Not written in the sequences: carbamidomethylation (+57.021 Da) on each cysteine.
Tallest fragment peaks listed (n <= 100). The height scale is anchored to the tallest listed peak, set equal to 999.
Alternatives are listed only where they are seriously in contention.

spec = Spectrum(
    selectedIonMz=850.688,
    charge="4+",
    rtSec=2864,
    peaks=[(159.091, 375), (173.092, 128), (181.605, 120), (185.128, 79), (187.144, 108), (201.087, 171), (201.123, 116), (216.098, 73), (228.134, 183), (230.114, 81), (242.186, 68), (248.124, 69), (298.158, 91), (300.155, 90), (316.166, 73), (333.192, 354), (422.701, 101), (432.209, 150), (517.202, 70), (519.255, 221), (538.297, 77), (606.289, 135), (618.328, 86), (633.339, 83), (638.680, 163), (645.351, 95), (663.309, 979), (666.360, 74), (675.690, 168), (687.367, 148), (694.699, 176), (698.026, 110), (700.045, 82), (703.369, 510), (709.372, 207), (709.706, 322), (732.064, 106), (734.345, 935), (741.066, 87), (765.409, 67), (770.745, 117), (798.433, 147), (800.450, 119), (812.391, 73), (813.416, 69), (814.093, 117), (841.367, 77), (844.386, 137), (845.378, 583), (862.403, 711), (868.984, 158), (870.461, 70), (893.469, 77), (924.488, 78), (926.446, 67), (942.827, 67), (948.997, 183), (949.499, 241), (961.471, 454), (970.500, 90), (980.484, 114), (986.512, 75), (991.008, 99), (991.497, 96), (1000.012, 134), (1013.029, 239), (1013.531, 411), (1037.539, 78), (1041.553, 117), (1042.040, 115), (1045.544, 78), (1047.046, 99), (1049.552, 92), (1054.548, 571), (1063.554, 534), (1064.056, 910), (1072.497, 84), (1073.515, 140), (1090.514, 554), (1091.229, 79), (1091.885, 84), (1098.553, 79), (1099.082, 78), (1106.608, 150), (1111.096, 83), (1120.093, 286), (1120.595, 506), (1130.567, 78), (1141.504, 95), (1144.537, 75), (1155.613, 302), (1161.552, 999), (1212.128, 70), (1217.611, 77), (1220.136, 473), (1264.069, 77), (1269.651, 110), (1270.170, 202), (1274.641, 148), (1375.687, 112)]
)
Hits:
  KLSTQEIKALYRASFCQTIAEVQAGSGEWK, probability 99%
Modifications: only the fixed ones
Molecular formula: C150H239N41O47S
Theoretical neutral mass: 3398.7293 Da
Backbone bonds with an ion: 17 of 29
Protein: Cytochrome c oxidase subunit 4 (COX4, Q9VIQ8)
Measured neutral mass: 3398.723 Da
Stretches of unproven order: K1-L2, S3-E6, K8-L10, Y11-F15, G27-E28, W29-K30
Ions assigned: Imm-W 159.091, internal AE-28 173.092, internal AL 185.128, internal AE 201.087, internal LS 201.123, internal AGS 216.098, internal VQ 228.134, internal TQ 230.114, b2 242.186, internal AEV 300.155, y2-17 316.166, y2 333.192, y8-18(2+) 422.701, y4 519.255, y5 606.289, y6 663.309, b17(3+) 675.690, b6 687.367, b18(3+) 709.372, b18(3+) 13C 709.706, y7 734.345, b20(3+) 770.745, b7 800.450, y8-18 844.386, y8-17 845.378, y8 862.403, b15(2+) 868.984, b16(2+) 948.997, b16(2+) 13C 949.499, y9 961.471, b17(2+) 1013.029, b17(2+) 13C 1013.531, b18-18(2+) 1054.548, b18(2+) 1063.554, b18(2+) 13C 1064.056, y10-18 1072.497, y10 1090.514, b19-18(2+) 1111.096, b19(2+) 1120.093, b19(2+) 13C 1120.595, y20(2+) 1144.537, b20(2+) 1155.613, y11 1161.552, b21(2+) 1220.136, y12 1274.641, y13 1375.687

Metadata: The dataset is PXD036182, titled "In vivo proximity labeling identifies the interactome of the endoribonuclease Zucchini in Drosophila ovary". The sample material stems from Drosophila melanogaster. Sample conditions: material: ovary; extract: streptavidin-enriched biotinylated peptides. enzyme=trypsin. Which instrument and fragmentation? Orbitrap Eclipse and HCD.